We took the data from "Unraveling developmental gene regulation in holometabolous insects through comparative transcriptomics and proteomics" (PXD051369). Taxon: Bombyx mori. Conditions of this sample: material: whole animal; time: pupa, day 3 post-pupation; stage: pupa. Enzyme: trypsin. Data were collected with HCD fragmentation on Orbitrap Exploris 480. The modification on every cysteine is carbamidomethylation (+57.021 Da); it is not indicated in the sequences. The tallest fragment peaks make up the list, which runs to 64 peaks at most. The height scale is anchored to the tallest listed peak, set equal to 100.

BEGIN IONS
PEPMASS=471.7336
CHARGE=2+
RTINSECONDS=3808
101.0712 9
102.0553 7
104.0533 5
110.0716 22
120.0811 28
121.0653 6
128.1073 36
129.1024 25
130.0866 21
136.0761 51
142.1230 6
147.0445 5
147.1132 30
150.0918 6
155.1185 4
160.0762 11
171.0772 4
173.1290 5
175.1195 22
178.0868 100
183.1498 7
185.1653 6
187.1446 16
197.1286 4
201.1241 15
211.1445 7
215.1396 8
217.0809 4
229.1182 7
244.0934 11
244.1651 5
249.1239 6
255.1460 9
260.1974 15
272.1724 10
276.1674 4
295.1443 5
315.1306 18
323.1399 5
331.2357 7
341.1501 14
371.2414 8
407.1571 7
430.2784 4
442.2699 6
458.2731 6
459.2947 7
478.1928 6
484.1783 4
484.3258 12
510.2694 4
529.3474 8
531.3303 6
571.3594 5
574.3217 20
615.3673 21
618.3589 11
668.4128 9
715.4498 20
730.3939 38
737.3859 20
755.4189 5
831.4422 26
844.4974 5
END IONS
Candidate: [+42.0106]-YYDQALK - very likely, 90%
Modifications: acetylation on the N-terminus
Precursor mass error: +3.4 ppm
Explained intensity: 43%
Bonds covered: 6 of 6
Protein's organism: Bombyx mori
Neutral mass: 941.453 Da
Residues whose order the peaks leave open: none
Peak annotations: [(147.1132, "y1"), (260.1974, "y2"), (331.2357, "y3"), (459.2947, "y4"), (574.3217, "y5"), (737.3859, "y6"), (484.1783, "b3"), (129.1024, "y1-H2O"), (130.0866, "y1-NH3"), (442.2699, "y4-NH3"), (178.0868, "a1"), (341.1501, "a2"), (315.1306, "internal DQA"), (407.1571, "internal YDQ"), (478.1928, "internal YDQA"), (101.0712, "imm. Q"), (136.0761, "imm. Y")]